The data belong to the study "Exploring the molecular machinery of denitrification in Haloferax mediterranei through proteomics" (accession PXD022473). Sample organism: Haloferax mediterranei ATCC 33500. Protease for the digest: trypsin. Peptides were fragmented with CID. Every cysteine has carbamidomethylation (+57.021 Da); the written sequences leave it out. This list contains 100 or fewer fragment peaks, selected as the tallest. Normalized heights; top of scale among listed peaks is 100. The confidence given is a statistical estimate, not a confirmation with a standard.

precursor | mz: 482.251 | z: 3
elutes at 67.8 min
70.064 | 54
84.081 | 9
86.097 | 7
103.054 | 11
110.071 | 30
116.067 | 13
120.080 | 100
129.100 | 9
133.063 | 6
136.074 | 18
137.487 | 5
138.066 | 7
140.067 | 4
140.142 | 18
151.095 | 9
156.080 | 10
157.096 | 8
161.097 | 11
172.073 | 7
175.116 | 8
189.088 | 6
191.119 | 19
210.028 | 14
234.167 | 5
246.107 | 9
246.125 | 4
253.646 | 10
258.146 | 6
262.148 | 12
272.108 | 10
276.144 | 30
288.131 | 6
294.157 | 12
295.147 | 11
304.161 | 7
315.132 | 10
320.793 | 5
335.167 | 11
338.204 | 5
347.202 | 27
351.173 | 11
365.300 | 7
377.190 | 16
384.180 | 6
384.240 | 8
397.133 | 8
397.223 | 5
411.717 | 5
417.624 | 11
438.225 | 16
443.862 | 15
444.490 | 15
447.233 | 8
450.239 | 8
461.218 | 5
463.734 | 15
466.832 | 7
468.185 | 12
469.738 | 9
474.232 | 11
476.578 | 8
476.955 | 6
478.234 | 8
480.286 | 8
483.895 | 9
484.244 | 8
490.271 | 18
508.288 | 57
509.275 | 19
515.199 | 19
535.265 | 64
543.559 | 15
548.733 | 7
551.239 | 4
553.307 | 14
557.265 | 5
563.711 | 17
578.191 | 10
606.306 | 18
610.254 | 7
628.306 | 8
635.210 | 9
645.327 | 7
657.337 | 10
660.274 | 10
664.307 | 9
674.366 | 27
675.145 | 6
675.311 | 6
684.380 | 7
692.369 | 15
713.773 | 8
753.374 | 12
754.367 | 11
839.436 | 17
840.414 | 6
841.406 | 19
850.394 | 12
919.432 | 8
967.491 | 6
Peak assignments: 70.064: P immonium, 86.097: L/I immonium, 110.071: H immonium, 120.080: F immonium, 129.100: internal GV-CO, 157.096: internal GV, 175.116: y1, 258.146: internal GVT, 276.144: b3-H2O, 294.157: b3, 295.147: y6-NH3++, 347.202: y3, 377.190: y7++, 461.218: y4-NH3, 476.578: precursor-NH3+++, 484.244: b10++, 490.271: b5-H2O, 508.288: b5, 535.265: y5, 606.306: y6, 645.327: y13-H2O++, 674.366: b7-H2O, 692.369: b7, 753.374: y7, 839.436: b8, 840.414: y8, 919.432: y9-H2O, 967.491: b10
Best match: HGVTLPSFAGMTAR
How sure: 99%
Monoisotopic mass: 1443.7293 Da; Cleavages seen: 9 of 13; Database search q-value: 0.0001; Observed mass: 1443.731 Da; Residues the ladder does not order: H1-V3, T4-L5, T12-A13